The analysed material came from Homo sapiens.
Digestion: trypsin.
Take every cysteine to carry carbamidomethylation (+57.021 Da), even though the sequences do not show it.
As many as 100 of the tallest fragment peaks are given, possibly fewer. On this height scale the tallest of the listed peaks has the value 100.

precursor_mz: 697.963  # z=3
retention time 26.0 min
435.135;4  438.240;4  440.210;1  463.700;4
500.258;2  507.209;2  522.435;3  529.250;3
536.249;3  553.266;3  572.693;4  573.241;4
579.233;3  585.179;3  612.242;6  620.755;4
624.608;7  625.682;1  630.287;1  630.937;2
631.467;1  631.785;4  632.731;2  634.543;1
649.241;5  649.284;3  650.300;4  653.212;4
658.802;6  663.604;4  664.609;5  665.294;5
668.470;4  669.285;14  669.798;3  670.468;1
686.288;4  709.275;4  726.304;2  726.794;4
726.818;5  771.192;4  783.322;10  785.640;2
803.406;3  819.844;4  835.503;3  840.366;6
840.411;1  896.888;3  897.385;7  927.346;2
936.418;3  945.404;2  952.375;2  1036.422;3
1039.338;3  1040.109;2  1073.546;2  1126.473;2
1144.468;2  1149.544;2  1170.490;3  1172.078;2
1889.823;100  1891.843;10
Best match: SDPNLNNPADEDHAY[Phospho]ALR (90%)
Chemical formula: C84H127N26O35P
Calculated mass: 2090.8695 Da
Intensity explained: 44%
Cleavages seen: 6 of 17
Source protein: Sine oculis-binding protein homolog (SOBP, A7XYQ1)
Taxon: Homo sapiens
Neutral mass: 2090.867 Da
Order taken from the database: S1-D2, N4-L5, A9-R18
Peak assignments: y16 (1889.823); y11++ (669.285); y13++ (783.322); y10-NH3++ (612.242); y10++ (620.755); y8-H2O (1036.422); y15++ (896.888); y16-H2O++ (936.418); y12++ (726.304)